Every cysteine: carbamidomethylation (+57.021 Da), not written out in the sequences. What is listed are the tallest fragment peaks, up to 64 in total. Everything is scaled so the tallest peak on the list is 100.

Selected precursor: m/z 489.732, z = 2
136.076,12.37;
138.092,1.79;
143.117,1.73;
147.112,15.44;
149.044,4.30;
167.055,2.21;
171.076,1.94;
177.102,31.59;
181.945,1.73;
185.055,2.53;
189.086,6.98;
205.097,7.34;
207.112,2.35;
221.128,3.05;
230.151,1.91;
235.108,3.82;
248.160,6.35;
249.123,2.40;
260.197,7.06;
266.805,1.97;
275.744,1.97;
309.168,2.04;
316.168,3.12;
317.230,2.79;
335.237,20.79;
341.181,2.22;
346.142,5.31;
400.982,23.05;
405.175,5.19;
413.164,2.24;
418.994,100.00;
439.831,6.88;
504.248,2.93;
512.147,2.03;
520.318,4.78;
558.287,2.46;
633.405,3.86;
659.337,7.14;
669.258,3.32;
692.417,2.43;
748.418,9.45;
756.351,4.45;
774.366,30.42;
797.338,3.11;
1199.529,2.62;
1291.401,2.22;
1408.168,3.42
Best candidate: GFDTFYTK
How sure: near certain, 99%
Other possibilities: -
PTMs: none | Molecular formula: C47H63N9O14 | Monoisotopic mass: 977.4494 Da | Share of listed intensity explained: 32% | Bond coverage: 5 of 7 | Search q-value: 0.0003 | Protein match: Uncharacterized protein (SAMN05444388_101214, A0A1M5G1Z9) | Species: Flavobacterium johnsoniae | Observed mass: 977.449 Da | Residues the ladder does not order: G1-F2, F5-Y6
Annotated peaks:
136.076,immonium Y
147.112,y(1)
177.102,a(2)
205.097,b(2)
230.151,y(2)-H2O
248.160,y(2)
558.287,y(4)
659.337,y(5)
756.351,y(6)-H2O
774.366,y(6)

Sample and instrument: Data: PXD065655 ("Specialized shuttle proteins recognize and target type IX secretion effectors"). In terms of species, the sample is from Flavobacterium johnsoniae. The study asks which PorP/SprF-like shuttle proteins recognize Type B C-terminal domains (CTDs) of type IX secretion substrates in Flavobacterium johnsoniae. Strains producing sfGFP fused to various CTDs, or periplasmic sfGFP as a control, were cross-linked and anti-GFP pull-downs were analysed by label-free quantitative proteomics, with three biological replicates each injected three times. Enzyme: trypsin. Spectra from Q Exactive Plus. Charge deconvolution was applied to those fragments whose charge was readable.